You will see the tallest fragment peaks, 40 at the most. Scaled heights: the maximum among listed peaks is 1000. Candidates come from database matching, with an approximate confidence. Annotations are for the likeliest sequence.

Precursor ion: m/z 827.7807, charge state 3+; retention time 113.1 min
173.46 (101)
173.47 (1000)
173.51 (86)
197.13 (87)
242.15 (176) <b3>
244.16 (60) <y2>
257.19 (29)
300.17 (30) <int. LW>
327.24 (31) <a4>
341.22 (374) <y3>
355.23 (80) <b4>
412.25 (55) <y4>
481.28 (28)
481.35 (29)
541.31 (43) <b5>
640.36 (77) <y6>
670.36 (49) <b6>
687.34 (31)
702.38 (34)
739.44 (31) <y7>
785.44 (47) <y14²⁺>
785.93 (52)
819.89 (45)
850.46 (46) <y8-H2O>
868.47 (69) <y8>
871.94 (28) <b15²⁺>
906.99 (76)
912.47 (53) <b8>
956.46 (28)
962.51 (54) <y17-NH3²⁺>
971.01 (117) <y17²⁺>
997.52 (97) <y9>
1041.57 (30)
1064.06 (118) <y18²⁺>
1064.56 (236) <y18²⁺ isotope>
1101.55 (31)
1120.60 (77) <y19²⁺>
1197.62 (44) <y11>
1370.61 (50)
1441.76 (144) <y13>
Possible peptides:
* AAVLWELEKPFSIEEVEVAPPK (prob. 99%)
Mods: none | Formula: C117H181N25O34 | Precursor error: -0.0 ppm | Backbone bonds with an ion: 14 of 21 | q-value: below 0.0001

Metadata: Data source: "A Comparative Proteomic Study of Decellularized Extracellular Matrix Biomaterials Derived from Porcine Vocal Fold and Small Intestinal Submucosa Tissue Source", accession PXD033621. The sample was obtained from Sus scrofa. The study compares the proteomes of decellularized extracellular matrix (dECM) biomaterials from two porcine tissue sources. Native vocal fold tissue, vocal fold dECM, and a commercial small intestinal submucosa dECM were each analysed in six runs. Protease used: trypsin. MS instrument: Orbitrap Fusion.